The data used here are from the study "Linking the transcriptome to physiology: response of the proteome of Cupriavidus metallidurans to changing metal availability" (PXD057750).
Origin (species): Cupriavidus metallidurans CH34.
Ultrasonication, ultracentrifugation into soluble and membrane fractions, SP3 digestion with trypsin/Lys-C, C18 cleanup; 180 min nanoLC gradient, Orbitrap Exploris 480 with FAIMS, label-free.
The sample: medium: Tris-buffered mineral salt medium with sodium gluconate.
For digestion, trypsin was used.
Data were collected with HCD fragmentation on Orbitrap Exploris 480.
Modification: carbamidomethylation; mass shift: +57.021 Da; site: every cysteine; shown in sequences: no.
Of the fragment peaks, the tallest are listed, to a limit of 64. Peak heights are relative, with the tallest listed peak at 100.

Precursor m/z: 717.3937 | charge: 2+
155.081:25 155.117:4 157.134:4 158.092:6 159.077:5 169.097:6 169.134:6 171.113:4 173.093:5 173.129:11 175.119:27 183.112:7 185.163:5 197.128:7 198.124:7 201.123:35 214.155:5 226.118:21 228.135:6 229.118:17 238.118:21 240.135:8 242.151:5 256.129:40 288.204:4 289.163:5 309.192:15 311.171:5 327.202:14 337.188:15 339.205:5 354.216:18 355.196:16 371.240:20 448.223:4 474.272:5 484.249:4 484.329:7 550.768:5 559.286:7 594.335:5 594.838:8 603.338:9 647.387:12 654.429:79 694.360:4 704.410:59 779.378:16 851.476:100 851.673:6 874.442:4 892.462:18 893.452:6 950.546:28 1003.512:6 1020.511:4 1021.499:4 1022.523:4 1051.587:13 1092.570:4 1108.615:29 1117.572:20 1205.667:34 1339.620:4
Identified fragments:
175.119  y(1) +R
371.240  y(3) +PV
484.329  y(4) +L
647.387  y(5) +Y
704.410  y(6) +G
851.476  y(7) +F
950.546  y(8) +V
1051.587  y(9) +T
1108.615  y(10) +G
1205.667  y(11) +P
603.338  y(11) 2+
229.118  b(2) +VE
158.092  y(1)-NH3
354.216  y(3)-NH3
594.335  y(11)-H2O 2+
201.123  a(2)
155.081  int(PG)
159.077  int(GT)
169.134  int(PV-CO)
197.128  int(PV)
238.118  int(PGT-H2O)
256.129  int(PGT)
355.196  int(PGTV)
559.286  int(PGTVFG)
Ranking:
1. VEPGTVFGYLPVR [0.99]
Modified residues: none
Elemental formula: C68H104N16O18
Explained intensity: 60%
Source protein: Outer membrane protein assembly factor BamA (yaeT, Q1LNF0)
Location: 65-77
Organism: Cupriavidus metallidurans
Measured neutral mass: 1432.773 Da
Residues whose order the peaks leave open: V1-E2, P11-V12